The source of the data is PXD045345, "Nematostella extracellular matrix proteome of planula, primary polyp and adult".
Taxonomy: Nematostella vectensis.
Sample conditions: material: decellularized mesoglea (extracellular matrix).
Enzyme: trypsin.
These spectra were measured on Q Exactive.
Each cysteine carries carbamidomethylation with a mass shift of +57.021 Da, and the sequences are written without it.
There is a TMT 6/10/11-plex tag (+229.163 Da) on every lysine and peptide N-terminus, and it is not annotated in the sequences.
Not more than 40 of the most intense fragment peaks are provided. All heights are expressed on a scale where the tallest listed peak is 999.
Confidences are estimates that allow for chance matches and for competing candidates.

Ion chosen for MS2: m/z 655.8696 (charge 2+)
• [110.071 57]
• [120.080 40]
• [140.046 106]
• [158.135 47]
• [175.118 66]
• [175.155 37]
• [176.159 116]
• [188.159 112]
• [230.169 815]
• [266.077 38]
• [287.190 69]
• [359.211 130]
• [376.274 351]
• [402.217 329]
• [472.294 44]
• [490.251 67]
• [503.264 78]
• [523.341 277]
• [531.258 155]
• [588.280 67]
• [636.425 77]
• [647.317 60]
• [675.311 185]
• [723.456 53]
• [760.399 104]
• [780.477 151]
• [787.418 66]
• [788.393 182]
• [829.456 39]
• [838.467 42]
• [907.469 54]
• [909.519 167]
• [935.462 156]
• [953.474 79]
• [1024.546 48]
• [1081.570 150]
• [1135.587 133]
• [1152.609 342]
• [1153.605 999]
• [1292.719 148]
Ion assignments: 120.080 [immonium F] | 230.169 [cleaved tag] | 287.190 [b1] | 376.274 [y1] | 402.217 [b2] | 503.264 [a3] | 523.341 [y2] | 531.258 [b3] | 588.280 [b4] | 636.425 [y3] | 647.317 [a5] | 675.311 [b5] | 723.456 [y4] | 760.399 [a6] | 780.477 [y5] | 788.393 [b6] | 907.469 [a7] | 909.519 [y6] | 935.462 [b7] | 1024.546 [y7]
Plausible peptides:
- GDEGSLFK	secure
Formula: C53[13C]8H97N11[15N]2O18
Explained intensity: 55%
Bonds covered: 7 of 7
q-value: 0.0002
Order not shown by the fragments: none